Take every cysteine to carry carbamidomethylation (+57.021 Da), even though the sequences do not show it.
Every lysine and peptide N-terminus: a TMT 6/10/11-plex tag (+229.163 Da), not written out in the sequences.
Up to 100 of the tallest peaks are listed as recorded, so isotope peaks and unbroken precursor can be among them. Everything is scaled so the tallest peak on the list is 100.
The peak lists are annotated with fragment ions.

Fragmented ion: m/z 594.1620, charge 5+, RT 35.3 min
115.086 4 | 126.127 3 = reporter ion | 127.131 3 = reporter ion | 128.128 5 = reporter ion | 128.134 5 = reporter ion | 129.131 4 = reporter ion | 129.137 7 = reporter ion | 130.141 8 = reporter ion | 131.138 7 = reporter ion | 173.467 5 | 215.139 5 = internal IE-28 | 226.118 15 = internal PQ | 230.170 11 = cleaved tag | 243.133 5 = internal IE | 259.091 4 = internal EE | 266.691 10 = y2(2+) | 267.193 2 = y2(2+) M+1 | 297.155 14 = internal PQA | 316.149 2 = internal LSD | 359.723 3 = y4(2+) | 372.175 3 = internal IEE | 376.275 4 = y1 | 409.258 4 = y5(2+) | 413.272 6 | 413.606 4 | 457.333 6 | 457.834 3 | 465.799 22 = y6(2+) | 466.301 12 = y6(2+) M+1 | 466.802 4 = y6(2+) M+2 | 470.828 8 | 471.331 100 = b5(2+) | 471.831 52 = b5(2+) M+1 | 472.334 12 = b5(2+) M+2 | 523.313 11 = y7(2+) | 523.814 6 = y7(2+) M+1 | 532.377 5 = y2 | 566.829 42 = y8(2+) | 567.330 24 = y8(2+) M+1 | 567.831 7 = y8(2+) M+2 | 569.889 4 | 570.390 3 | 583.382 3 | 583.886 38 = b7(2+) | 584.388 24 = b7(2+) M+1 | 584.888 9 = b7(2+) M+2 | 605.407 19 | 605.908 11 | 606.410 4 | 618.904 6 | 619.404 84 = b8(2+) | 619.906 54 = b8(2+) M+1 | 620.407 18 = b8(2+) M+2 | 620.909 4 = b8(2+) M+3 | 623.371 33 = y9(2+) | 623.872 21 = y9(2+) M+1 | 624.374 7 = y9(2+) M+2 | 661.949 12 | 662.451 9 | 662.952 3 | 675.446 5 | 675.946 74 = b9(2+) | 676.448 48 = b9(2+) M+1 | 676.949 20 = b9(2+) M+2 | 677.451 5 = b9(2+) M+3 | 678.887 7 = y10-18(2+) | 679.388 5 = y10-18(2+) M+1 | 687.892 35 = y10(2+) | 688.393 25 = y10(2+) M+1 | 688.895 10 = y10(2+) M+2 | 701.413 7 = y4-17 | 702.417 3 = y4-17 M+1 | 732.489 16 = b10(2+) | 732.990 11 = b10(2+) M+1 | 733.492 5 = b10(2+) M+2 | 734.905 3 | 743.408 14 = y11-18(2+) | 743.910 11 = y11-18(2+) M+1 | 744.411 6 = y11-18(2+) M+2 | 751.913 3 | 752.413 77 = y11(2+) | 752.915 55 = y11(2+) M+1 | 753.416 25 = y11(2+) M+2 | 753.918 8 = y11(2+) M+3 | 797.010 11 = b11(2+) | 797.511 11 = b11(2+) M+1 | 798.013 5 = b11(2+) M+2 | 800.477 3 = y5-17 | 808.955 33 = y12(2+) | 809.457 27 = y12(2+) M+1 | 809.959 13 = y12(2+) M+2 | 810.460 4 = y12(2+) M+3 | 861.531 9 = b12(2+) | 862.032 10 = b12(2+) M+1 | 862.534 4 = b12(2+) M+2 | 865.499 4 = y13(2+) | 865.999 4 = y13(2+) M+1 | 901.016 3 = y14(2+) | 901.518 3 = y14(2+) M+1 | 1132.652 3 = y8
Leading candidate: AGLIKPQALIEELSDLVADRK
Estimated probability: 0.99
Chemical formula: C125[13C]12H235N30[15N]3O38
Precursor mass error: -1.6 ppm
Cleavages seen: 14 of 20
Taxon: Chaetomium thermophilum
Precursor neutral mass: 2965.774 Da
Residues whose order the peaks leave open: A1-K5, P6-Q7, A18-D19

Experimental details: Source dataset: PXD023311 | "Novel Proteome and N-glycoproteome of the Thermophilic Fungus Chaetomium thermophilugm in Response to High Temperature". The biological source of the sample is Thermochaetoides thermophila. Sample conditions: strain: CGMCC 3.17990; material: mycelium; medium: CCM medium; time: 3 days growth; temperature: 30, 50 and 55 °C mixed in one TMT set; fraction: 17. Proteolysis was carried out with trypsin. Run on Q Exactive Plus, fragmented with HCD.